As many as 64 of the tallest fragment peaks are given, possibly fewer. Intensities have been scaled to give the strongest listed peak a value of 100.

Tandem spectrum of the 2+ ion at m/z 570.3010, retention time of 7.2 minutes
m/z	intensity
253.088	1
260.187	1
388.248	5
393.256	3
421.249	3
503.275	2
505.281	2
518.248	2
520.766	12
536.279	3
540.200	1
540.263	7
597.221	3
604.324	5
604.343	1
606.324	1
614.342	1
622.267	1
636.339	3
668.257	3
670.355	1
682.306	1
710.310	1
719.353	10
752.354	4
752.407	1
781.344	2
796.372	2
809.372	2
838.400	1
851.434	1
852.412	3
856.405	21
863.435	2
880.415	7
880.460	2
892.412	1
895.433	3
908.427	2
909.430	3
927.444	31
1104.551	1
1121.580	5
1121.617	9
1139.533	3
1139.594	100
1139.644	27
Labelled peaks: p = 1139.59; y9 = 927.44; y8 = 856.41; y10²⁺ = 520.77; y7 = 719.35; b9 = 880.42; y4 = 388.25; y6 = 604.32; b7 = 752.35; y9-H2O = 909.43; b4 = 421.25; a4 = 393.26; b5 = 536.28; a9 = 852.41; b8 = 809.37; y5 = 503.28; y8-H2O = 838.40
Proposed sequence: VLAHDTDGALK
Chance of being right: 99%
Other candidates: none
Chemical formula: C49H82N14O17
Calculated mass: 1138.5982 Da
Precursor error: -9.5 ppm
Matched intensity: 69%
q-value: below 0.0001
Neutral mass: 1138.587 Da
Residues the ladder does not order: L10-K11

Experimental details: Digestion: trypsin.